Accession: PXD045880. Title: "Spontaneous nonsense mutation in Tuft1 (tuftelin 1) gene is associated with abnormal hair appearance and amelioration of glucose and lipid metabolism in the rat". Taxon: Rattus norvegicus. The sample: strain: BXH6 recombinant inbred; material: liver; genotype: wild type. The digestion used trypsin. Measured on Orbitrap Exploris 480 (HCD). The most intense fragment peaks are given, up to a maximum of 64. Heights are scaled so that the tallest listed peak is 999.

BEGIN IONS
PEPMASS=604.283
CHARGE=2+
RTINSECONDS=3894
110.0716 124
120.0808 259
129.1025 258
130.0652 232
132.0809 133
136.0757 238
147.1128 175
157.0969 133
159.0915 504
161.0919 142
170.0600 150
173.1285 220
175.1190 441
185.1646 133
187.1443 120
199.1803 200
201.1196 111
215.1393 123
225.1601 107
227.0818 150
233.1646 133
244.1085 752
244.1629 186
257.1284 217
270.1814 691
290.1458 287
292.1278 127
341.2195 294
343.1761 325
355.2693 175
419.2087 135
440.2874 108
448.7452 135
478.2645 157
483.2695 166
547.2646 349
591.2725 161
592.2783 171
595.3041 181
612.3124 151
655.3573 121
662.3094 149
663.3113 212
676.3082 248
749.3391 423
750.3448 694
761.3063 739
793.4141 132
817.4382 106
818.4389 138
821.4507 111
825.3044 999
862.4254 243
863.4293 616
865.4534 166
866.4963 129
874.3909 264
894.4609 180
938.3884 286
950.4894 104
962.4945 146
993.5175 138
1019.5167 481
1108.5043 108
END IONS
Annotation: y1 +R at 175.1190 | y3 +PM(ox) at 419.2087 | y5 +GA at 547.2646 | y6 +E at 676.3082 | y7 +C(mmts) at 825.3044 | y8 +I at 938.3884 | y10 +GL at 1108.5043 | b2 +VG at 157.0969 | b3 +L at 270.1814 | y5-CH4SO at 483.2695 | y6-CH4SO at 612.3124 | y7-CH4SO at 761.3063 | y8-CH4SO at 874.3909 | a2 at 129.1025
Plausible peptides:
1. VGLIC(mmts)EGAPM(ox)R (probable, 90%)
Modified residues: methylthio (MMTS) blocking on C5 and oxidation on M10
Molecular formula: C49H86N14O15S3
Intensity explained: 31%
Protein: Aminomethyltransferase (Amt, Q5XI85)
Protein positions: 321-331
Likely co-fragmented peptide: WGVISASVDDR [z=2] - b2 at 244.1085 | y2 at 290.1458 | b3 at 343.1761 | y5 at 591.2725 | y6 at 662.3094 | y7 at 749.3391 | y8 at 862.4254